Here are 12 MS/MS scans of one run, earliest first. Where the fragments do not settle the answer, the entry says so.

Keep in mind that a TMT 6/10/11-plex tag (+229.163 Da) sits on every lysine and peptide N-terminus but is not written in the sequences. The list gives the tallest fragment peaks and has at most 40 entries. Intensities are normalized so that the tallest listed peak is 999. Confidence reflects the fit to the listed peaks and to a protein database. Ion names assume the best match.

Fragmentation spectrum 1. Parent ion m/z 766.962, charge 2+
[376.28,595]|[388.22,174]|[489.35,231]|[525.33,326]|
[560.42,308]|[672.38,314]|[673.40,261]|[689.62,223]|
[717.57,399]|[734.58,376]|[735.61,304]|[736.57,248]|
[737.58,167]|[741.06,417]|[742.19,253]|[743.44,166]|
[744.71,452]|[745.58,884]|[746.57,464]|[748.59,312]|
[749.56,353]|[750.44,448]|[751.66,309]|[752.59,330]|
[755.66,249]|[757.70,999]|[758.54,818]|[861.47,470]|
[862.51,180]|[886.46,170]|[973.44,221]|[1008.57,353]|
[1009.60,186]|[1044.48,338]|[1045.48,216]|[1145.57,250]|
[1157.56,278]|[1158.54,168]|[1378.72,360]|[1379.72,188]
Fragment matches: 376.28 is y1 | 489.35 is y2 | 560.42 is y3 | 673.40 is y4 | 861.47 is y6 | 1008.57 is y7 | 1145.57 is y8 | 388.22 is b2 | 525.33 is b3 | 672.38 is b4 | 973.44 is b7 | 1044.48 is b8 | 1157.56 is b9 | 757.70 is p-18^2 | 862.51 is y6+i | 1009.60 is y7+i | 1045.48 is b8+i | 1158.54 is b9+i
ID: SAHFSTLAIK, 99%
Molecular formula: C65[13C]8H119N15[15N]2O18
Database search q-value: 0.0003

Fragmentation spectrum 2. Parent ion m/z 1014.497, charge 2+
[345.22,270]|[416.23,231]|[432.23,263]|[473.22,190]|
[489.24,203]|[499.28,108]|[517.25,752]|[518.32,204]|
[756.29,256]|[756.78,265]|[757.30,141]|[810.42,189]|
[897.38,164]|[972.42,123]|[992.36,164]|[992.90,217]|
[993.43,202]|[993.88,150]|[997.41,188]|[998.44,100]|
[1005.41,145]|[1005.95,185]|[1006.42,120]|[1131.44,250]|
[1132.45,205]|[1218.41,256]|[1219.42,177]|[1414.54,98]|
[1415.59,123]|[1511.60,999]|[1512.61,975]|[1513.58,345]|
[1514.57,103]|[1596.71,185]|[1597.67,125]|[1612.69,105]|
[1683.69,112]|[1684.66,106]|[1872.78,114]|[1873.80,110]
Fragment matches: 432.23 is y3 | 1131.44 is y9 | 1218.41 is y10 | 1414.54 is y12 | 1511.60 is y13 | 756.78 is y13^2 | 1612.69 is y14 | 1683.69 is y15 | 345.22 is b1 | 416.23 is b2 | 517.25 is b3 | 810.42 is b6 | 897.38 is b7 | 1596.71 is b13 | 499.28 is b3-18 | 489.24 is a3 | 1005.41 is p-18^2 | 518.32 is b3+i | 1132.45 is y9+i | 1219.42 is y10+i | 1512.61 is y13+i | 1597.67 is b13+i | 1684.66 is y15+i
ID: DATPPVSPINMEDQER, 90%
Molecular formula: C82[13C]4H139N22[15N]O31S
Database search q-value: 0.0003

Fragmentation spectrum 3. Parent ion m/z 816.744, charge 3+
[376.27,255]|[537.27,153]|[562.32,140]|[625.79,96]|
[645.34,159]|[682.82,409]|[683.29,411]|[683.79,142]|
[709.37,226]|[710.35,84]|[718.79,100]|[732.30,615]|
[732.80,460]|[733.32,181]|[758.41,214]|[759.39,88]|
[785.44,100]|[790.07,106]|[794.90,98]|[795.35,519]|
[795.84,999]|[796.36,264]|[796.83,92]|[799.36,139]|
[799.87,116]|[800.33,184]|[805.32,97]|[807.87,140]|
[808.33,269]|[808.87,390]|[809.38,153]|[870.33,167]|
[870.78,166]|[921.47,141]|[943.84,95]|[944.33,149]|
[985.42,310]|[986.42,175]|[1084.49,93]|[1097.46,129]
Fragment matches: 376.27 is y1 | 562.32 is y3 | 709.37 is y4 | 985.42 is y6 | 1084.49 is y7 | 625.79 is b8^2 | 683.29 is b9^2 | 732.30 is b10^2 | 870.33 is b12^2 | 944.33 is b13^2 | 710.35 is y4+i | 986.42 is y6+i
ID: LEYNYNSHNVYIM[Oxidation]ADK, 90%
Molecular formula: C104[13C]8H168N24[15N]2O33S
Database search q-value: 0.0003

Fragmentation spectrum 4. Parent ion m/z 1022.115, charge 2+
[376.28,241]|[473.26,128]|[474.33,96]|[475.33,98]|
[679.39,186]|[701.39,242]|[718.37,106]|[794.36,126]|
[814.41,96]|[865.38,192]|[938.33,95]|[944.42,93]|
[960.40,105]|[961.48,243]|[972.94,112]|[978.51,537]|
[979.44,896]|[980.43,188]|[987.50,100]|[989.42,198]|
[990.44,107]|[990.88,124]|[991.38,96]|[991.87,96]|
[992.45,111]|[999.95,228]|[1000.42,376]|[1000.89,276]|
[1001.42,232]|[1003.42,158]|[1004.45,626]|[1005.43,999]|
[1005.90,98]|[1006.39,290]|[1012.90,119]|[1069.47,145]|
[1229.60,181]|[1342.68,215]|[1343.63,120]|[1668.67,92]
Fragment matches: 376.28 is y1 | 701.39 is y4 | 814.41 is y5 | 1229.60 is b7 | 1342.68 is b8 | 1012.90 is p-18^2 | 1343.63 is b8+i
ID: GKVEEVELPVEK, 90%
Molecular formula: C84[13C]12H162N17[15N]3O27
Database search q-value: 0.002

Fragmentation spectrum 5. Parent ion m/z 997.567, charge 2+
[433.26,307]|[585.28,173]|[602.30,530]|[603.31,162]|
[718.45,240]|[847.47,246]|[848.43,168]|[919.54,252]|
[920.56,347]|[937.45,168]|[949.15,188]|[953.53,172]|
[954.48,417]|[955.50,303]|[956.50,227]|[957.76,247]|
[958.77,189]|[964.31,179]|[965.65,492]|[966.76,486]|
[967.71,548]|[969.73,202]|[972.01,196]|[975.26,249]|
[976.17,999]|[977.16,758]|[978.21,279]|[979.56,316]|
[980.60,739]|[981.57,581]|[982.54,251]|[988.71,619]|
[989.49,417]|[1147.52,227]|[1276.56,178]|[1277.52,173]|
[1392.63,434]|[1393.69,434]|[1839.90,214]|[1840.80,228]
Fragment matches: 433.26 is y2 | 718.45 is y5 | 847.47 is y6 | 1392.63 is y11 | 602.30 is b3 | 919.54 is b6 | 1147.52 is b8 | 1276.56 is b9 | 585.28 is b3-17 | 988.71 is p-18^2 | 603.31 is b3+i | 848.43 is y6+i | 1277.52 is b9+i | 1393.69 is y11+i
ID: RTDIFGVEETAIGK, 90%
Molecular formula: C83[13C]8H150N20[15N]2O27
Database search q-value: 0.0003

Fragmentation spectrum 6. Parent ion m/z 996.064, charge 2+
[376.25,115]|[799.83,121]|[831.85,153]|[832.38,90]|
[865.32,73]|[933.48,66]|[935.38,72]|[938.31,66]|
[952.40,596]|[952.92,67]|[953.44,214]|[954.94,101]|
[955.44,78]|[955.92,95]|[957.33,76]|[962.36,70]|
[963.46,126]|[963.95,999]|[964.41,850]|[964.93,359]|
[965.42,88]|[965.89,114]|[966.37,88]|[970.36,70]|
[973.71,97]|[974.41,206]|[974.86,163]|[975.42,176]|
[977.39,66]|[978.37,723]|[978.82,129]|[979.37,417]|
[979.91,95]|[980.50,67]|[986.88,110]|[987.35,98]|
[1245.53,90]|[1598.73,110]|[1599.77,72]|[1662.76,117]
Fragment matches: 376.25 is y1 | 1662.76 is y14 | 831.85 is y14^2 | 962.36 is y7-17 | 865.32 is b7-18 | 1598.73 is b14-17 | 986.88 is p-18^2 | 1599.77 is b14-17+i
ID: VPGISSIEQGM[Oxidation]TGLK, 60%

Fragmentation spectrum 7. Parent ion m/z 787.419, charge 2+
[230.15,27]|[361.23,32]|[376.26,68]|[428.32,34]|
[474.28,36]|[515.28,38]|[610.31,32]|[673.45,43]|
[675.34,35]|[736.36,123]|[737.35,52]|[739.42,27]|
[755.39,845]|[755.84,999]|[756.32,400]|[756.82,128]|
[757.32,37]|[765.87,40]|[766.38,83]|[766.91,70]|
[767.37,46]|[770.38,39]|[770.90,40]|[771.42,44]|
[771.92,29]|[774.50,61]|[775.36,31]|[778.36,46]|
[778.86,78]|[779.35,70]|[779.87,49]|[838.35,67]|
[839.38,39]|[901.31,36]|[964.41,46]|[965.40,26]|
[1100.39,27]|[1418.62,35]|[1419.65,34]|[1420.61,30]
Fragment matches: 376.26 is y1 | 610.31 is y3 | 739.42 is y4 | 838.35 is y5 | 1100.39 is y7 | 361.23 is b1 | 474.28 is b2 | 736.36 is b4 | 964.41 is b6 | 778.36 is p-18^2 | 737.35 is b4+i | 839.38 is y5+i | 965.40 is b6+i
ID: MIFDVESM[Oxidation]K, 90%
Molecular formula: C64[13C]8H118N12[15N]2O20S2
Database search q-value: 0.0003

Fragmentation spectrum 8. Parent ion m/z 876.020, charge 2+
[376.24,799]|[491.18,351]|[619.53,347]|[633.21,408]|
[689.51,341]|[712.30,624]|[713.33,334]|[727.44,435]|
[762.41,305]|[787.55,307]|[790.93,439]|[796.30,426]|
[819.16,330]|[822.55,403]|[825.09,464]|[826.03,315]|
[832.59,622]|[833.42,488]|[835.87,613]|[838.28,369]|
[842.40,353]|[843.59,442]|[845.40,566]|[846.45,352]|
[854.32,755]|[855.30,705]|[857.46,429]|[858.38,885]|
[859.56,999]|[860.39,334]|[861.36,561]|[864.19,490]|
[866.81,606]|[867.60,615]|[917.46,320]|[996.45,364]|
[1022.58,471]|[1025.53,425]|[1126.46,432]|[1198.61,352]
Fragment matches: 376.24 is y1 | 854.32 is y5 | 727.44 is b5 | 866.81 is p-18^2
ID: IAALEAVVDYTK, 90%
Molecular formula: C75[13C]8H137N15[15N]2O23
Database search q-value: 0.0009

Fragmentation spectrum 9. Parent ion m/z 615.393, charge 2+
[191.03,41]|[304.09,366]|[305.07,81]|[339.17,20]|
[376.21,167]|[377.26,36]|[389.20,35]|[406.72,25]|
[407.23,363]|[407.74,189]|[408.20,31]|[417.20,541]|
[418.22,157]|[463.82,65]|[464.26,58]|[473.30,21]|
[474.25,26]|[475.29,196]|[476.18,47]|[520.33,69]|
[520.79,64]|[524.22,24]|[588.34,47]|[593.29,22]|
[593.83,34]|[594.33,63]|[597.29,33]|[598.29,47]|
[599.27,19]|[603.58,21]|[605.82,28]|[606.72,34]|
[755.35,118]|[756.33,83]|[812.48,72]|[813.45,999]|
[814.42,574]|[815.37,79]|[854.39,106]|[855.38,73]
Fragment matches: 376.21 is y1 | 475.29 is y2 | 755.35 is b5 | 854.39 is b6 | 476.18 is y2+i | 855.38 is b6+i
ID: FIHAGVK, 70%

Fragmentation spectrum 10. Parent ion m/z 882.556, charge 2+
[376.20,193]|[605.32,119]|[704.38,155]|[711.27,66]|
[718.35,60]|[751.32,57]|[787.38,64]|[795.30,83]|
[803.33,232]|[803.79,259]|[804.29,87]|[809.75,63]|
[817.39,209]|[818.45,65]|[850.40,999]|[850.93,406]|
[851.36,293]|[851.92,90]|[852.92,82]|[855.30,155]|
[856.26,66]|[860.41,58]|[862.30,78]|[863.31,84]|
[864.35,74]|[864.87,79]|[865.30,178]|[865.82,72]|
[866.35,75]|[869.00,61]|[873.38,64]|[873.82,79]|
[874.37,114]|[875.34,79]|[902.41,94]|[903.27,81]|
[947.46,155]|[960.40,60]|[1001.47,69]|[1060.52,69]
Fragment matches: 376.20 is y1 | 850.40 is y5 | 947.46 is y6 | 1060.52 is y7 | 718.35 is y10^2 | 605.32 is b3 | 704.38 is b4 | 817.39 is b5 | 874.37 is p-17^2 | 818.45 is b5+i
ID: VIYVLPM[Oxidation]LTIK, 98%
Molecular formula: C79[13C]8H148N14[15N]2O19S
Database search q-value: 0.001

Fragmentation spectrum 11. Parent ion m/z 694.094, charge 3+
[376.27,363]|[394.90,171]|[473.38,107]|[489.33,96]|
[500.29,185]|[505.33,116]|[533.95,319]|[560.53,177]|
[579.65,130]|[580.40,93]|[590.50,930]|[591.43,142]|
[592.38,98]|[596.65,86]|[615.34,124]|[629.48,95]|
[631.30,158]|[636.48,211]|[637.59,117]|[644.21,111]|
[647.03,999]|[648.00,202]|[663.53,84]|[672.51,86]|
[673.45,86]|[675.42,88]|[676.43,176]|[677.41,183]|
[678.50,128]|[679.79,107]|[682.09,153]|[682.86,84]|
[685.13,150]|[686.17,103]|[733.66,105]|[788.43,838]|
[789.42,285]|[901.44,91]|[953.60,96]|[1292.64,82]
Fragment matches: 376.27 is y1 | 505.33 is y2 | 788.43 is y5 | 394.90 is y5^2 | 901.44 is y6 | 533.95 is b8^2 | 590.50 is b9^2 | 1292.64 is b10 | 647.03 is b10^2 | 673.45 is y4-18 | 789.42 is y5+i
ID: DLLPVAVEILPVSEK, 90%
Molecular formula: C91[13C]8H168N18[15N]2O27
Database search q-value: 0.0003

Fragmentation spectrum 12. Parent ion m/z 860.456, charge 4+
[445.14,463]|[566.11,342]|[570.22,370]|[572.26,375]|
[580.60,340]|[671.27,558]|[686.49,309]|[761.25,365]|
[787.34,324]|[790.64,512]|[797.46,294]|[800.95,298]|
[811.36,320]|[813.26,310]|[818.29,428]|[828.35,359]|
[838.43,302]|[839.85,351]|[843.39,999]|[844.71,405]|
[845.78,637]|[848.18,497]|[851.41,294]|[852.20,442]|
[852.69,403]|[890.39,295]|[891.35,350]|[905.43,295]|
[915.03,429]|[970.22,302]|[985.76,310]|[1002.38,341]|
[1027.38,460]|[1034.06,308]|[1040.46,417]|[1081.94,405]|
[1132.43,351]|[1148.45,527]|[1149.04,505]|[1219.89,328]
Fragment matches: 570.22 is y3 | 671.27 is y4 | 813.26 is y17^3 | 1002.38 is b8 | 797.46 is b13^2 | 1040.46 is b15^2 | 1148.45 is b17^2 | 818.29 is y5 or b6
ID: LAAFADALEFADEEKESPVEFTGHK, 90%
Molecular formula: C148[13C]12H243N32[15N]3O48
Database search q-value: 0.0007

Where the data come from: Organism of origin: Homo sapiens. The proteins underwent trypsin digestion. Which instrument and fragmentation? LTQ Orbitrap and CID. Fragment masses are of low resolution, good to about 0.5 m/z.